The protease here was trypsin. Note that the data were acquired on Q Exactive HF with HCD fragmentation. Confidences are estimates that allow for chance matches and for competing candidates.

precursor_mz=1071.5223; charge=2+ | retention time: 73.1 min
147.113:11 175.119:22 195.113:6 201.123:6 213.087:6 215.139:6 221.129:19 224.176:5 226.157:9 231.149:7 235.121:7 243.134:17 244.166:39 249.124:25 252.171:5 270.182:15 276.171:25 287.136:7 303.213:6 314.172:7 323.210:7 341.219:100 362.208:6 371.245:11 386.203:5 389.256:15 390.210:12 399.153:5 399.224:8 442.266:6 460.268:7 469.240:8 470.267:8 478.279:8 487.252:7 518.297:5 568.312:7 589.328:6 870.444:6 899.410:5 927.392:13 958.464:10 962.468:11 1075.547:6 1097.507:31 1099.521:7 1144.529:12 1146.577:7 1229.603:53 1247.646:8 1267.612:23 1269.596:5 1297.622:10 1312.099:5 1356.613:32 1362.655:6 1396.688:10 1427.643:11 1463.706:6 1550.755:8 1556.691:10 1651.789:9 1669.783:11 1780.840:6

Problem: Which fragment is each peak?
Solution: y1 +R = 175.119 | y2 +K = 303.213 | y7 = 962.468 | y8 +I = 1075.547 | y9 +A = 1146.577 | y10 +T = 1247.646 | y11 +D = 1362.655 | y12 +T = 1463.706 | y13 +S = 1550.755 | y14 +T = 1651.789 | y15 +E = 1780.840 | b2 +TF = 249.124 | b3 +L = 362.208 | a2 = 221.129

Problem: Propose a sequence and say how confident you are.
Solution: {"TFLETSTDTAITNEWEKR": "confident, 99%"}